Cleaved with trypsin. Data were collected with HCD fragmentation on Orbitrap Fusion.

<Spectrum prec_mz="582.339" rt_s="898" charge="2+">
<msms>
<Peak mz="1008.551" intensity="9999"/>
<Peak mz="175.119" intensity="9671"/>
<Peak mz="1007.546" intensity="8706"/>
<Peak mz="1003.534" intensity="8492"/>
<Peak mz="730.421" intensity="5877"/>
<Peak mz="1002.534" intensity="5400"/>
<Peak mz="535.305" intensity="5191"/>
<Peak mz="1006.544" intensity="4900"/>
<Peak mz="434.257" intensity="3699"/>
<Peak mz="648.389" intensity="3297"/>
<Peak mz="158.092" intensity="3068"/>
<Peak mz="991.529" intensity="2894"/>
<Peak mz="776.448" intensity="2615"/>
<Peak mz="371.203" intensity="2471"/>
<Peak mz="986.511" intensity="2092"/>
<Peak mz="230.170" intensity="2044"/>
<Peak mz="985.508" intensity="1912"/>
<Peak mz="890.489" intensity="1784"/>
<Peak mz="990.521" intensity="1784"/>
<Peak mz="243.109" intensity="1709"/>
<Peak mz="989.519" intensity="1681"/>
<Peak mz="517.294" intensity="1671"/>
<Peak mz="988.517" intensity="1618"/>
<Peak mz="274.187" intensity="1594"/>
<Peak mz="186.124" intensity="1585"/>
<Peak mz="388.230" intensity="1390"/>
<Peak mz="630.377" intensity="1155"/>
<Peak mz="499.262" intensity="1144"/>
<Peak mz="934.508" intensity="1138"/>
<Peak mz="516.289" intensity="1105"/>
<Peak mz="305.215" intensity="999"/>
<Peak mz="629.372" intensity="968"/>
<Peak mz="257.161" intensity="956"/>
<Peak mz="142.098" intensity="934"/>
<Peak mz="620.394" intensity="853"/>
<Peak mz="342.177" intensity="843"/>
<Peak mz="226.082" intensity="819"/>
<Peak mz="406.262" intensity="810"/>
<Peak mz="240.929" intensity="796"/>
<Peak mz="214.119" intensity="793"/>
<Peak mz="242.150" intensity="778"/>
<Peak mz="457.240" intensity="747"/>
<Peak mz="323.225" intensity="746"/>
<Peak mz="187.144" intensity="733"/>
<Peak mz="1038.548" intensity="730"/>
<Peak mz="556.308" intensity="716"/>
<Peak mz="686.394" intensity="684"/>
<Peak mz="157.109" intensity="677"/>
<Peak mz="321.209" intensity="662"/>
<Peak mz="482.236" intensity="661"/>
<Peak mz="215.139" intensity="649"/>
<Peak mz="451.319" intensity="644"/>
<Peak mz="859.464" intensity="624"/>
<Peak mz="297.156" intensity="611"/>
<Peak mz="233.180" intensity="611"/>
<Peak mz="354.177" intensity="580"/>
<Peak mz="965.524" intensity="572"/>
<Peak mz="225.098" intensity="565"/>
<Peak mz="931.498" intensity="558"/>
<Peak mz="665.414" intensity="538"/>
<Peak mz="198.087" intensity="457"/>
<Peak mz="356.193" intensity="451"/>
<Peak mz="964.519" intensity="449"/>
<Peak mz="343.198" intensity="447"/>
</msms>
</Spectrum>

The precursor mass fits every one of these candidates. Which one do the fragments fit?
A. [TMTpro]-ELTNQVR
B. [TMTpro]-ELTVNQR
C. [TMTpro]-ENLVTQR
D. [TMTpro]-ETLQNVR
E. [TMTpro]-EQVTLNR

Option D, [TMTpro]-ETLQNVR.

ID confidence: high
Matched peaks: {"157.11": "y1-18", "158.09": "y1-17", "175.12": "y1", "257.16": "y2-17", "274.19": "y2", "305.22": "tag ion", "342.18": "internal QNV", "343.20": "internal TLQ", "356.19": "internal LQN", "371.20": "y3-17", "388.23": "y3", "406.26": "a1", "434.26": "b1", "457.24": "internal TLQN", "499.26": "y4-17", "516.29": "y4", "517.29": "b2-18", "535.31": "b2", "620.39": "a3", "629.37": "y5", "630.38": "b3-18", "648.39": "b3", "730.42": "y6", "776.45": "b4", "890.49": "b5"}